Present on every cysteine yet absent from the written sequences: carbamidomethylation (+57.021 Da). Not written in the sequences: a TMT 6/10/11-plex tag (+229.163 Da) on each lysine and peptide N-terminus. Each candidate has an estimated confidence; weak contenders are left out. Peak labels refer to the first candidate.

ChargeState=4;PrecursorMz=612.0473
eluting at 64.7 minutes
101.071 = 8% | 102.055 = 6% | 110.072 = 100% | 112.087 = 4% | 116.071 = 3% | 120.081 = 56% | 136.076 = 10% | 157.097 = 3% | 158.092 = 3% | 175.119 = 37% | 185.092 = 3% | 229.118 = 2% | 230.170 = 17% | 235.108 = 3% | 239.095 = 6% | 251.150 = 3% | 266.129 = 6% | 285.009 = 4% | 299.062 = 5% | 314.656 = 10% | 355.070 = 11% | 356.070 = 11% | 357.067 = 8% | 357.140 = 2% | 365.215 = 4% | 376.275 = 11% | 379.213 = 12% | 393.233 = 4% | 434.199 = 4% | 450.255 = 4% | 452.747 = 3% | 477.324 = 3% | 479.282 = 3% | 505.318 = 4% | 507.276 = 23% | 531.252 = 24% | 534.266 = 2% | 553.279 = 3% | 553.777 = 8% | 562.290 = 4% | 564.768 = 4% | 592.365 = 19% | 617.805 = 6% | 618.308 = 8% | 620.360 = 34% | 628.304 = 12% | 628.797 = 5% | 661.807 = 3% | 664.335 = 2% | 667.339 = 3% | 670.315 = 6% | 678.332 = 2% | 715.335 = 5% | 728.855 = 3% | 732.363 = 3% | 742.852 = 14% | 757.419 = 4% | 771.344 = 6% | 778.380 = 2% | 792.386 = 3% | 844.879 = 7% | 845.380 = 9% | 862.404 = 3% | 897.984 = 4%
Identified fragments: 110.072 = imm(H) | 120.081 = imm(F) | 175.119 = y1 | 620.360 = b4 | 531.252 = y5 | 507.276 = b3 | 592.365 = a4 | 230.170 = intact tag | 742.852 = b11 2+ | 379.213 = b5 2+ | 628.304 = y6 | 136.076 = imm(Y) | 314.656 = y6 2+ | 845.380 = y8-NH3 | 101.071 = imm(Q) | 553.777 = b8 2+ | 618.308 = b9 2+ isotope | 844.879 = y15 2+ | 771.344 = y14 2+ | 617.805 = b9 2+ | 266.129 = y5 2+ | 670.315 = y12 2+ | 715.335 = y7 | 434.199 = y4 | 757.419 = b5 | 112.087 = imm(R-NH3) | 393.233 = b1 | 450.255 = b2 | 157.097 = int SP-CO | 667.339 = b10 2+ | 792.386 = b12 2+ | 235.108 = int FS | 251.150 = int LH | 661.807 = y12-NH3 2+ | 158.092 = y1-NH3 | 452.747 = b6 2+ | 479.282 = a3 | 862.404 = y8 | 185.092 = int SP | 357.140 = int PGSD
Leading candidate: YGGLHFSDQVEVFSPPGSDR plus a sodium ion in place of a proton (+21.982 Da), site not determined
ID confidence: good
Source protein: Collagen alpha-2(VI) chain (COL6A2, P12110) | Protein's organism: Homo sapiens | Measured neutral mass: 2444.160 Da

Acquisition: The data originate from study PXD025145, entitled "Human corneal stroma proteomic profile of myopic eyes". The sample was obtained from Homo sapiens. Lenticule stroma pooled, SDT lysis, FASP trypsin digestion, TMT labelling (6 channels), high-pH reversed-phase fractionation; nano-LC C18, Q Exactive positive mode, data-dependent top-10 HCD. The sample was digested using trypsin. Tandem mass spectra were obtained on Q Exactive by means of HCD fragmentation.